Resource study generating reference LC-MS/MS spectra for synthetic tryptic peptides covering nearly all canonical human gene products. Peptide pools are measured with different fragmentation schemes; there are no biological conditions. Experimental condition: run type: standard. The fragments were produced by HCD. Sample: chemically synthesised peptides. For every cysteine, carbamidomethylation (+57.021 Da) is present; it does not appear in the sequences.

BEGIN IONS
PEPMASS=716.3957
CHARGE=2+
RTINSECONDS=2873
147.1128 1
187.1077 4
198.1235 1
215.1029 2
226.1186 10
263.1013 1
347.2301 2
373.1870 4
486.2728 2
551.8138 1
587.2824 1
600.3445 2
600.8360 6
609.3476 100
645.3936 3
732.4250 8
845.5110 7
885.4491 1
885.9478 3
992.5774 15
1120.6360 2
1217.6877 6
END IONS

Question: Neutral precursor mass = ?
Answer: It comes to 1430.777 Da, via (m/z − 1.00728) × 2.

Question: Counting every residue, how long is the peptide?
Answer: 13 residues.

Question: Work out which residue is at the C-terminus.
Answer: K, that is, lysine.

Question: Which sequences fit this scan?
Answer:
#1 DVPQFLSGQLSIK (99%)

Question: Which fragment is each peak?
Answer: 147.1128 = y1, 187.1077 = a2, 198.1235 = internal PQ-CO, 215.1029 = b2, 226.1186 = internal PQ, 347.2301 = y3, 373.1870 = internal PQF, 486.2728 = internal PQFL, 551.8138 = y10-H2O²⁺, 587.2824 = b5, 600.3445 = y11-H2O²⁺, 600.8360 = y11-NH3²⁺, 609.3476 = y11²⁺, 645.3936 = y6, 732.4250 = y7, 845.5110 = y8, 992.5774 = y9, 1120.6360 = y10, 1217.6877 = y11

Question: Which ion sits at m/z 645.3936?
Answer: The ion y6 accounts for m/z 645.3936: the last 6 residues (GQLSIK), charge 1+.

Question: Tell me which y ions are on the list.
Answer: y1, y3, y6, y7, y8, y9, y10 and y11.